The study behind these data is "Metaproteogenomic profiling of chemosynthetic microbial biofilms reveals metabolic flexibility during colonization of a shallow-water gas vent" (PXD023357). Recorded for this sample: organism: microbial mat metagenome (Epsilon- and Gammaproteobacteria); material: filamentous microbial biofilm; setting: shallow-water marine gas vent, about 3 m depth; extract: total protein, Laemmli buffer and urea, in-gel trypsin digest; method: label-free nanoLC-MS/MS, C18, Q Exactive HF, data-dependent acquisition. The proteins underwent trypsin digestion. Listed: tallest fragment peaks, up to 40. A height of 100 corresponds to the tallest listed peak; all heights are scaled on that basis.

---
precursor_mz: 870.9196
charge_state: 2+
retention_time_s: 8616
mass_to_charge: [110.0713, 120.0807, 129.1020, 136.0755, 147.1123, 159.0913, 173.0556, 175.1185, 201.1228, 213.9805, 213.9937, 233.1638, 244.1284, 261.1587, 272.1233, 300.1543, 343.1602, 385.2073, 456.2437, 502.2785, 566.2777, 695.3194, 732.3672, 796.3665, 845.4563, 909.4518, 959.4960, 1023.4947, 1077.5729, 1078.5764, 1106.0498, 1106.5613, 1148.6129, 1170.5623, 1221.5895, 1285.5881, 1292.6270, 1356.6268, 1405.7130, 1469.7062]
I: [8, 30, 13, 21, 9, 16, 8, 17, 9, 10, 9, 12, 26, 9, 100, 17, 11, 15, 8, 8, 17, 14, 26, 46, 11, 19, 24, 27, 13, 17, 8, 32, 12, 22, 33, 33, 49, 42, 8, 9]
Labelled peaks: 175.1185 y1 +R, 566.2777 y4 +MM[+15.9949]I, 695.3194 y5 +E, 796.3665 y6 +T, 909.4518 y7 +I, 1023.4947 y8 +N, 1170.5623 y9 +F, 1285.5881 y10 +D, 1356.6268 y11 +A, 1469.7062 y12 +I, 173.0556 b2 +DG, 272.1233 b3 +V, 385.2073 b4 +I, 456.2437 b5 +A, 502.2785 y4-CH4SO, 732.3672 y6-CH4SO, 845.4563 y7-CH4SO, 959.4960 y8-CH4SO, 1106.5613 y9-CH4SO, 1221.5895 y10-CH4SO, 1292.6270 y11-CH4SO, 1405.7130 y12-CH4SO, 244.1284 a3, 300.1543 internal-IAD, 120.0807 imm. F
Match: DGVIADFNITEMM[+15.9949]IR, uncertain; alternatively DGVIADFNITEM[+15.9949]MIR, uncertain
The fragments leave the site open.